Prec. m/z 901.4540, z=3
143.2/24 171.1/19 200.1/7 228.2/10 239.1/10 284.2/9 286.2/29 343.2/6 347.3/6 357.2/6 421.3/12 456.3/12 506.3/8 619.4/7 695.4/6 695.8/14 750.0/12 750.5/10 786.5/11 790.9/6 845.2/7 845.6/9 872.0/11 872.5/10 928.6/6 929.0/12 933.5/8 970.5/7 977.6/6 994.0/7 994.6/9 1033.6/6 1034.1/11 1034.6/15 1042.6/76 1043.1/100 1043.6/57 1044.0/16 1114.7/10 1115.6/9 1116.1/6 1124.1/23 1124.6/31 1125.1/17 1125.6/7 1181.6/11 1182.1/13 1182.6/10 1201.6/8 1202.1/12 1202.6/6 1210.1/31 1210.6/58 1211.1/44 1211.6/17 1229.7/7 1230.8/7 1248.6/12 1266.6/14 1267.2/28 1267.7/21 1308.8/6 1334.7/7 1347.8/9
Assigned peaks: 1042.6 y17++ | 1210.1 y20++ | 143.2 a2 | 1124.1 y18++ | 171.1 b2 | 1266.6 y21++ | 750.0 y18+++ | 456.3 b5 | 1181.6 y19++ | 872.0 y14++ | 1114.7 y9 | 750.5 y6 | 228.2 y2-H2O | 845.6 y7-H2O | 284.2 b3 | 1115.6 y9 13C | 994.0 y16++ | 1229.7 y10 | 1230.8 y10 13C | 928.6 y15++ | 977.6 y8 | 1033.6 y17-H2O++ | 695.4 y17+++ | 347.3 y3
Peptide candidates: {"GILGDYPMLYNHVDHNIQFQTVK": "very strong"}
PTMs: none
Calculated monoisotopic mass: 2701.3323 Da
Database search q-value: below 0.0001
Source protein: Uncharacterized protein (Nmar_0478, A9A188)
Species: Nitrosopumilus maritimus
Measured neutral mass: 2701.340 Da
Order not fixed by the main ion series: G1-I2, Y10-V13, N16-I17, Q18-Q20, T21-K23

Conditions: Species: Nitrosopumilus maritimus SCM1. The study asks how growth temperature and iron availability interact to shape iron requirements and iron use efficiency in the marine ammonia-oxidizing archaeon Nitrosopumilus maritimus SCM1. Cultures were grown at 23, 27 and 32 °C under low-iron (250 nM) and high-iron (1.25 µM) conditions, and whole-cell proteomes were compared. Experimental condition: strain: SCM1; material: whole cells; medium: trace metal clean medium with 1 mM ammonia. Digestion enzyme: trypsin. Acquisition instrument: Orbitrap Fusion. Expect fragment mass errors of up to 0.5 m/z.